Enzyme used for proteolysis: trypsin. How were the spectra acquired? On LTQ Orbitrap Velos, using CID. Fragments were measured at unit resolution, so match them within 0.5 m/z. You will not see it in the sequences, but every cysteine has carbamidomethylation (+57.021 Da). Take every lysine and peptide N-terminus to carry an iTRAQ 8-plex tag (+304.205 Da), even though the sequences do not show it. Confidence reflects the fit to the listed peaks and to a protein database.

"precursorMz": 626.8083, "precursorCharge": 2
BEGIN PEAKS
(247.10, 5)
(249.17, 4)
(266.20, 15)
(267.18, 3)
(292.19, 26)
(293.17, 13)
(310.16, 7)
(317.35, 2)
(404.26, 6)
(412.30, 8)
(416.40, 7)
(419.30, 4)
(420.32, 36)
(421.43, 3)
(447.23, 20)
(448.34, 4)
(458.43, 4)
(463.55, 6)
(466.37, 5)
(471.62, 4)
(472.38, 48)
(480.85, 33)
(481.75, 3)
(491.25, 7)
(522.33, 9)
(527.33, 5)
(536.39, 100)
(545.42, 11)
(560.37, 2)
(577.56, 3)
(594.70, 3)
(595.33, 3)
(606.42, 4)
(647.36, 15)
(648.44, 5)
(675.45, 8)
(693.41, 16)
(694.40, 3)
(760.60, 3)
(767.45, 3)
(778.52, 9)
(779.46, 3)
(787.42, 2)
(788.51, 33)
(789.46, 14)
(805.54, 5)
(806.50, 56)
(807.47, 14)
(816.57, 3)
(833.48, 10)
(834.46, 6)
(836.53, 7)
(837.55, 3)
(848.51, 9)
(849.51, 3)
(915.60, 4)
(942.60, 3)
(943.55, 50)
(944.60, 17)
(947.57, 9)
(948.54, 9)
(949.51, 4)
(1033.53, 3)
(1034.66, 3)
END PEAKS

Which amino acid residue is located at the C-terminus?
Y (tyrosine).

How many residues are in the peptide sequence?
Peptide length = 8 residues.

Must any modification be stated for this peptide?
No, there is none to report.

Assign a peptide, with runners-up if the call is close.
  DADSIHQY (confident)

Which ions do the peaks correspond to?
536.39 b7++, 806.50 b5, 943.55 b6, 472.38 b6++, 420.32 b1, 788.51 b5-H2O, 292.19 y2-H2O, 447.23 y3, 944.60 b6 M+1, 693.41 b4, 647.36 y5, 807.47 b5 M+1, 789.46 b5-H2O M+1, 833.48 y7, 778.52 a5, 675.45 b4-H2O, 491.25 b2, 310.16 y2, 834.46 y7 M+1, 648.44 y5 M+1, 448.34 y3 M+1, 606.42 b3, 694.40 b4 M+1, 421.43 b1 M+1, 560.37 y4

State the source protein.
Aminopeptidase (Npepps, F1M9V7, Rattus norvegicus), residues 902 to 909.

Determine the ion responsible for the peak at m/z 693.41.
m/z 693.41 is b4: the first 4 residues (DADS), charge 1+.

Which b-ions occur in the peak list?
b1, b2, b3, b4, b5, b6 and b7.